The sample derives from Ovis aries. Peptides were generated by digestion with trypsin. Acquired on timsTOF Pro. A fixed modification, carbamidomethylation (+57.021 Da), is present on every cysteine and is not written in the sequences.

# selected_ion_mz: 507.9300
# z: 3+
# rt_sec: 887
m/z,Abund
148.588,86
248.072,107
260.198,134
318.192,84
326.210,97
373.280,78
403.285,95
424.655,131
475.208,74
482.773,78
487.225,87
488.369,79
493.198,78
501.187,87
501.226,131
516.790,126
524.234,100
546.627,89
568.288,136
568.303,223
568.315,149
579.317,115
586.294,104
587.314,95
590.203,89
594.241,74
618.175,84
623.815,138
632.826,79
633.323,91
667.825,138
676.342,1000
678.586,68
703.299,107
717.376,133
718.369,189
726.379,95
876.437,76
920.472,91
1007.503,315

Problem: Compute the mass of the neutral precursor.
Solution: Result 1520.768 Da; calc: (m/z − 1.00728) × 3.

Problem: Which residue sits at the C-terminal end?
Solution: Lysine, K.

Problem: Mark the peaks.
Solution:
int(SC): 248.072
y2: 260.198
y3: 373.280
y9++: 568.303
y10-H2O++: 623.815
y10++: 632.826
y10++ M+1: 633.323
y11-NH3++: 667.825
y11++: 676.342
y7: 920.472
y8: 1007.503

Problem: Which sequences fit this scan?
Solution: AVSEKSCNCLLLK
Est. probability: 99%